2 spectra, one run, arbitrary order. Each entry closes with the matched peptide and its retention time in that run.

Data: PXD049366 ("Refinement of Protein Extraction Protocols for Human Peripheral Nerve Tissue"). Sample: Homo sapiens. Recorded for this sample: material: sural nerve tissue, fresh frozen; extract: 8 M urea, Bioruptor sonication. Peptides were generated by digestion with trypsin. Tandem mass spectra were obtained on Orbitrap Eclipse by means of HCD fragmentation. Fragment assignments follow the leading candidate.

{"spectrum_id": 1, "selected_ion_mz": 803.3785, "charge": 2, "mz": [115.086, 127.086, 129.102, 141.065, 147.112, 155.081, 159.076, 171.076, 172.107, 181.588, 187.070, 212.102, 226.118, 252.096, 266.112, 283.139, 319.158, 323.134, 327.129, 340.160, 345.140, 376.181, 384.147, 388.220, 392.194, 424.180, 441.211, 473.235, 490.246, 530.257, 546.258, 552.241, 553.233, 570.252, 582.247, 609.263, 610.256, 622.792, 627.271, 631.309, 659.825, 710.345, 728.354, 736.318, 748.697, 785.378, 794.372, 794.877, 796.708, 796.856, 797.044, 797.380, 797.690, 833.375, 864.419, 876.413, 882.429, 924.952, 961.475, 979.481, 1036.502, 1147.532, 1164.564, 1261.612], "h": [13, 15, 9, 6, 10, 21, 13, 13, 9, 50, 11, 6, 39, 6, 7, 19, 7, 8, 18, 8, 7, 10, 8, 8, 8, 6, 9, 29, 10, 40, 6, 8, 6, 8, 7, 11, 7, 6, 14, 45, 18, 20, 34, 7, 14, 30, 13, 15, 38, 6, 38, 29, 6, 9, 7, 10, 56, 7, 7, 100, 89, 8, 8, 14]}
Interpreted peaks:
  147.112 y1
  319.158 y3
  376.181 y4
  473.235 y5
  530.257 y6
  631.309 y7
  728.354 y8
  785.378 y9
  882.429 y10
  979.481 y11
  490.246 y11(2+)
  1036.502 y12
  1164.564 y13
  1261.612 y14
  659.825 y15(2+)
  710.345 y16(2+)
  187.070 b2
  345.140 b4
  570.252 b6
  627.271 b7
  129.102 y1-18
  864.419 y10-18
  961.475 y11-18
  1147.532 y13-17
  622.792 y14-17(2+)
  327.129 b4-18
  424.180 b5-18
  552.241 b6-18
  609.263 b7-18
  159.076 a2
  794.372 prec-18(2+)
  127.086 internal GP-28
  155.081 internal GP
  212.102 internal GPG
  226.118 internal PQ
  283.139 internal GPQ
  340.160 internal GPQG
  794.877 prec-18(2+) isotope
Sequence: GETGPQGPPGPTGPGGDK
Posterior probability: 99%
RT (min): 34.7

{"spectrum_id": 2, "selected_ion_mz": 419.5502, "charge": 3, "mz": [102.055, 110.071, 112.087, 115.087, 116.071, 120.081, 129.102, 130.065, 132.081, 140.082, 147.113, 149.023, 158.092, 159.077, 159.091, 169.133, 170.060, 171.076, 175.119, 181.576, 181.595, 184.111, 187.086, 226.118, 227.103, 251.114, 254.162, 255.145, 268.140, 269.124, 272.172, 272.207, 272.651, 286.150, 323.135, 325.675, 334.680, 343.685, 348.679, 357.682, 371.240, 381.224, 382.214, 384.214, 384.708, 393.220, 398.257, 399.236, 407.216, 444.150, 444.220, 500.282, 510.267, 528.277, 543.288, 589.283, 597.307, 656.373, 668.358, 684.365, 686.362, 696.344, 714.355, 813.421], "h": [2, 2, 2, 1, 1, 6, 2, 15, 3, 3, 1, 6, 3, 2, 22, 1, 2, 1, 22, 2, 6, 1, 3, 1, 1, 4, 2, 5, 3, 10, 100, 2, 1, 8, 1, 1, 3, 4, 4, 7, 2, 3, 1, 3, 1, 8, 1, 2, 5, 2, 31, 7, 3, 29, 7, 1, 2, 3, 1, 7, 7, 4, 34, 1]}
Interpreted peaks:
  175.119 y1
  272.172 y2
  444.220 y4
  543.288 y5
  286.150 b2
  399.236 b3
  528.277 b4
  714.355 b5
  357.682 b5(2+)
  813.421 b6
  407.216 b6(2+)
  158.092 y1-17
  254.162 y2-18
  255.145 y2-17
  268.140 b2-18
  269.124 b2-17
  381.224 b3-18
  510.267 b4-18
  696.344 b5-18
  348.679 b5-18(2+)
  102.055 a1
  371.240 a3
  500.282 a4
  686.362 a5
  112.087 R-17 immonium
  159.091 W immonium
Sequence: ERIQ(+0.98)WVGDPR
Posterior probability: 99%
RT (min): 50.0